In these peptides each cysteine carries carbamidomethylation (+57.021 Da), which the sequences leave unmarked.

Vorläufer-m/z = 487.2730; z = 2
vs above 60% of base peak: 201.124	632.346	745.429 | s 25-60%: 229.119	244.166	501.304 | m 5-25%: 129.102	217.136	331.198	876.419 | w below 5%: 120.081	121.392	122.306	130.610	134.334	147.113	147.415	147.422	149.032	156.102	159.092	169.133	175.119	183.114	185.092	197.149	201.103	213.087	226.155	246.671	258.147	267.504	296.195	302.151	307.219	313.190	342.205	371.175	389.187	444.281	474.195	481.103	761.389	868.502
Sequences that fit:
  DLLMGLSPK 0.99
PTMs: none
Molecular formula: C43H76N10O13S
Monoisotopic mass: 972.5314 Da
Bond coverage: 7 of 8
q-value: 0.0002
Source protein: CCA tRNA nucleotidyltransferase 1, mitochondrial-like (LOC113506729, A0A7E5WYV7)
Residues: 85-93
Precursor neutral mass: 972.531 Da
Peak annotations:
129.102	y_1-18
147.113	y_1
185.092	SP internal
201.124	a_2
226.155	y_2-18
229.119	b_2
244.166	y_2
258.147	GLS internal
313.190	y_3-18
331.198	y_3
342.205	b_3
389.187	MGLS internal
444.281	y_4
501.304	y_5
632.346	y_6
745.429	y_7

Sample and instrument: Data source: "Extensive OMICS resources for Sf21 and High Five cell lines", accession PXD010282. Species in the dataset: Spodoptera frugiperda and Trichoplusia ni. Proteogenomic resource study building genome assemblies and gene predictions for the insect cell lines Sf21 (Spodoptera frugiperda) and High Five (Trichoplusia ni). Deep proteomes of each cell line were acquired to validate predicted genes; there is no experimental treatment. Sample conditions: strain: High Five; material: cells; extract: tryptic peptides, high pH reversed-phase prefractionated; method: MaxQuant Andromeda peak list, HCD FTMS. The proteins underwent trypsin digestion. Fragment peaks have been charge-reduced to 1+ wherever their charge could be determined.